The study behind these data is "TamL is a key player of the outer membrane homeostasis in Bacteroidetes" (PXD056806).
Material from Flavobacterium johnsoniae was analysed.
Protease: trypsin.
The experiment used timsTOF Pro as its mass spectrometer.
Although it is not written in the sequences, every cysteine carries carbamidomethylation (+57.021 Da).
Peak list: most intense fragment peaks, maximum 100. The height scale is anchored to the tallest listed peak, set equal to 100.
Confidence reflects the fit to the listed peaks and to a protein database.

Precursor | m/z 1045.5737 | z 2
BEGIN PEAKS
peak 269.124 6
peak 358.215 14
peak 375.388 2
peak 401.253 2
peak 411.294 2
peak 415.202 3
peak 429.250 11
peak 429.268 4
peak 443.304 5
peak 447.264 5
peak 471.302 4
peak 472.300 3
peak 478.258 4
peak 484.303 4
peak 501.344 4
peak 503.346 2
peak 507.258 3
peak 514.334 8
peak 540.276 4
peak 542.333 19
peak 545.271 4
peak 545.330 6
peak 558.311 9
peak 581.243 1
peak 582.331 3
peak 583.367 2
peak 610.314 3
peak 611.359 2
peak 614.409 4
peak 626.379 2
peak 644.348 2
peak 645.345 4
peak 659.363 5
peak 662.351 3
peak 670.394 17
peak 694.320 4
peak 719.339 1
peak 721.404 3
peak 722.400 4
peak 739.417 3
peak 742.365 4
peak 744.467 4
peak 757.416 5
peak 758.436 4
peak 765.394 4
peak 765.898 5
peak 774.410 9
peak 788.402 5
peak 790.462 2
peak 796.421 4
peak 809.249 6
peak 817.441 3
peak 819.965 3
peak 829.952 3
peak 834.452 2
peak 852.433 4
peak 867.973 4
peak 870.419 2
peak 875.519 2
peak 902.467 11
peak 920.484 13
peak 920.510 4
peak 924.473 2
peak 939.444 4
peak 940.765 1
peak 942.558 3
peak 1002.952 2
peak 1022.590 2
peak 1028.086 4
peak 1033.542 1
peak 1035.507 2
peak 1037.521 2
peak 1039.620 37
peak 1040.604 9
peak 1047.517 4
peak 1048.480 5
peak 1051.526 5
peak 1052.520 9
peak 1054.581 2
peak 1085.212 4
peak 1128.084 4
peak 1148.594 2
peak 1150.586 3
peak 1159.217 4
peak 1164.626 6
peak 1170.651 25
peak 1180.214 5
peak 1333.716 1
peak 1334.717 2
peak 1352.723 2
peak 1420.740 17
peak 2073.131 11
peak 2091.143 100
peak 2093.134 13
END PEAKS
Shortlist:
  IMLLAQSYMPAQELQILK: weak
  IMLLAQSYMPAQEIQILK: weak
Mass alone cannot separate the I and L versions.
Observed mass: 2089.133 Da
Assigned peaks, taking the likeliest candidate:
358.215: b3
429.250: MLLA internal
443.304: a4
471.302: b4
501.344: y4
542.333: b5
670.394: b6
739.417: b7-H2O
757.416: b7
765.898: y13-H2O^2
902.467: b8-H2O
920.484: b8
942.558: y8
1022.590: y9-NH3
1033.542: b9-H2O
1039.620: y9
1051.526: b9
1148.594: b10
1170.651: y10
1333.716: y11
1334.717: y11 M+1
1420.740: y12